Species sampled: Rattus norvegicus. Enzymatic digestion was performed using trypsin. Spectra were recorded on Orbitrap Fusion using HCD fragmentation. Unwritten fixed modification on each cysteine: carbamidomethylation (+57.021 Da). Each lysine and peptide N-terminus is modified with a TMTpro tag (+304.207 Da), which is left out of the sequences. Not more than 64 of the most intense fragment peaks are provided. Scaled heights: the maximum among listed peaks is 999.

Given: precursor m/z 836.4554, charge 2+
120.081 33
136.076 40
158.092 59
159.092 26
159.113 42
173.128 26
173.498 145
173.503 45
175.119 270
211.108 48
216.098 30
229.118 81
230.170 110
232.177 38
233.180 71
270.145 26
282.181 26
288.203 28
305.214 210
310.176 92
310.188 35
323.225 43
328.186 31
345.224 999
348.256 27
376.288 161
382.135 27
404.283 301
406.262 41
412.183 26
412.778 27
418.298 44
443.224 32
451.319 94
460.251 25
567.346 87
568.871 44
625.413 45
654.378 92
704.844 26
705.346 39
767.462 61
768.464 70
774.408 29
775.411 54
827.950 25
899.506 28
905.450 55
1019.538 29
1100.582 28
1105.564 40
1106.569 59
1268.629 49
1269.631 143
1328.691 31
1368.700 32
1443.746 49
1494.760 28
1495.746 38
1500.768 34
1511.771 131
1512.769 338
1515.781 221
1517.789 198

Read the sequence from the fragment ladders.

A precursor at m/z 836.4554 with charge 2+ means a neutral mass of 1670.896 Da.

y series, read from the C-terminus, starting from water plus a proton (19.018):
y1 175.119: +156.101 = R
y2 288.203: +113.084 = L/I
y3 345.224: +57.021 = G
y4 460.251: +115.027 = D
y? 774.408: +314.157 = a mass that would fit Q + W
y? 905.450: +131.042 = M
y? 1105.564: +200.114 = a mass that would fit L/I + S, or T + V
y? 1268.629: +163.065 = Y
Subtracting the last y ion from MH+: 403.27 = V with the terminal +304.21

The b-ion series, read from the N-terminus, with a start of 1.007 (one proton):
b1 404.283: +403.276 = V with the terminal +304.21
b2 567.346: +163.063 = Y
b3 654.378: +87.032 = S
b4 767.462: +113.084 = L/I

So far the sequence reads VYSLM<314.157>DGLR, with masses in place of the unread parts. L is written for L/I.

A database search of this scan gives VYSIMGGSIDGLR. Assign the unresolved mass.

314.157: GGSI, 314.159 by calculation
Total: 1670.899 Da calculated, 1670.896 Da from the precursor.

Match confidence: secure
Labelled peaks: 136.076 imm(Y), 158.092 y1-NH3, 175.119 y1, 229.118 ID internal, 288.203 y2, 305.214 tag ion, 345.224 y3, 376.288 a1, 404.283 b1, 443.224 y4-NH3, 460.251 y4, 567.346 b2, 654.378 b3, 767.462 b4, 774.408 y8, 827.950 p-NH3^2, 905.450 y9, 1105.564 y11, 1268.629 y12